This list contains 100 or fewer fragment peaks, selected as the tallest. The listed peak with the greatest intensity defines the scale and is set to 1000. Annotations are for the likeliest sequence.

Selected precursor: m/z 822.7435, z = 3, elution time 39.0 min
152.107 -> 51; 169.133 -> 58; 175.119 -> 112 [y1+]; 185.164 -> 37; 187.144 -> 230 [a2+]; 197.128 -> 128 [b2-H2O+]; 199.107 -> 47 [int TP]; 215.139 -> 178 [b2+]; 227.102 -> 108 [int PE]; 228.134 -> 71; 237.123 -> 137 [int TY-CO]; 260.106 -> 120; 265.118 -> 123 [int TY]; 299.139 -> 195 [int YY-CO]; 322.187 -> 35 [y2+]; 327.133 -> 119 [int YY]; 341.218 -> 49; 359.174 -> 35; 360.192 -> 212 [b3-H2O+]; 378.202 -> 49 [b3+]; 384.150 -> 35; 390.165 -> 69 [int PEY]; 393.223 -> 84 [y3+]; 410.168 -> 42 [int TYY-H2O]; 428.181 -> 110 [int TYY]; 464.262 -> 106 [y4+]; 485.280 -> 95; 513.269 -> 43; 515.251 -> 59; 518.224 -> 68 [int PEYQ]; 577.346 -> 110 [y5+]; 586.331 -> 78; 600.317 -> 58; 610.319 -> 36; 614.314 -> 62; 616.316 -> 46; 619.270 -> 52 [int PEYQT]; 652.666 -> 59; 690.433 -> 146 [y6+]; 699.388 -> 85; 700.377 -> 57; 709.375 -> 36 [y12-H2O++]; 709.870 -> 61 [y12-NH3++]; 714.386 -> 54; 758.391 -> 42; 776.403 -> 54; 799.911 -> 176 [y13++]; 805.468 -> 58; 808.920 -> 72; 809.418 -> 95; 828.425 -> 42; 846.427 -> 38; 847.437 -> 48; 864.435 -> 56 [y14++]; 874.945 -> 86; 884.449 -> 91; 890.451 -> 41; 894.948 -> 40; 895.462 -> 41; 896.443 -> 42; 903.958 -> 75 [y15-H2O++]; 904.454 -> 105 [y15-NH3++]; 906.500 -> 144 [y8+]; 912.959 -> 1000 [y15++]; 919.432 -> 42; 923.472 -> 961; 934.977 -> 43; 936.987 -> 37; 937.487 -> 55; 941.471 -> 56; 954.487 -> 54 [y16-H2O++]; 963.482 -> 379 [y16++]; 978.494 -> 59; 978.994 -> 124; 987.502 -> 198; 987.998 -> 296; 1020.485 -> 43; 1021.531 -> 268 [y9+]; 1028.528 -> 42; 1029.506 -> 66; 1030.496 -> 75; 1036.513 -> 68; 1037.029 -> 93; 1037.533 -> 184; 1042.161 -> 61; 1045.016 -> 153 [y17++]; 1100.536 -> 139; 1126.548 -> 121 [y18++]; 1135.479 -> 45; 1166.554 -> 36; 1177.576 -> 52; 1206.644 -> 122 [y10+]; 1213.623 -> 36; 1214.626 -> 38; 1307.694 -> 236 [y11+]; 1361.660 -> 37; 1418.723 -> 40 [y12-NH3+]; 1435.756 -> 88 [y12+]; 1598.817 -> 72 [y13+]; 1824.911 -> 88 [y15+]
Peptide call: LTYYTPEYQTK[Carbamidomethyl]DTDILAAFR, 90%
PTMs: carbamidomethylation on K11
Intensity explained: 54%
Backbone bonds with an ion: 17 of 19
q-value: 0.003
Observed mass: 2465.209 Da

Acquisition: Source species: Nicotiana benthamiana. Protein digestion was performed with trypsin. Spectra were recorded on Q Exactive using HCD fragmentation.